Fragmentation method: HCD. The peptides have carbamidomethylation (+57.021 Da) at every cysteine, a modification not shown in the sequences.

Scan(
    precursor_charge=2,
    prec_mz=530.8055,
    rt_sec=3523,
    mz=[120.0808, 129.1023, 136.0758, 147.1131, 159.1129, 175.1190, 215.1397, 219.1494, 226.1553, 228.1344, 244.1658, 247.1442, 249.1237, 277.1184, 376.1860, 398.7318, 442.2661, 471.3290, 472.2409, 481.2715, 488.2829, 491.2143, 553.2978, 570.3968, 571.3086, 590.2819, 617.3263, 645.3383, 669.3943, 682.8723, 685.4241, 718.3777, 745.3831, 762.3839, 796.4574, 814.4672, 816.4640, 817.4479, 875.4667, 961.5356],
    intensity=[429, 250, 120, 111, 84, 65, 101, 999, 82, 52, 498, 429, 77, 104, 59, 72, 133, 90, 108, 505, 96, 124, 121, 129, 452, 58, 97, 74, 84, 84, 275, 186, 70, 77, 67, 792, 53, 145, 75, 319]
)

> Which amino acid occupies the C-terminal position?
Lysine, symbol K.

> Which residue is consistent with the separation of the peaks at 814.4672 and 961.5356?
Difference 147.0684, in line with phenylalanine (F) (residue mass 147.0684).

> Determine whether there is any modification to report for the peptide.
No modifications to list.

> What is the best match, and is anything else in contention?
* VFEDVKVPK 0.99

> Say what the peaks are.
F immonium = 120.0808, y1-H2O = 129.1023, y1 = 147.1131, a2 = 219.1494, y2-H2O = 226.1553, y2 = 244.1658, b2 = 247.1442, FE-CO internal = 249.1237, FE internal = 277.1184, b3 = 376.1860, y7-H2O++ = 398.7318, DVKV internal = 442.2661, y4 = 471.3290, EDVK internal = 472.2409, y8++ = 481.2715, b4 = 491.2143, y5 = 570.3968, b5 = 590.2819, y6 = 685.4241, b6 = 718.3777, y7-H2O = 796.4574, y7 = 814.4672, b7 = 817.4479, y8 = 961.5356

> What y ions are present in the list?
y1, y2, y4, y5, y6, y7 and y8.

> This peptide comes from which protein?
Medium-chain specific acyl-CoA dehydrogenase, mitochondrial (ACADM, P11310), residues 251 to 259.

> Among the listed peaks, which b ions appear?
b2, b3, b4, b5, b6 and b7.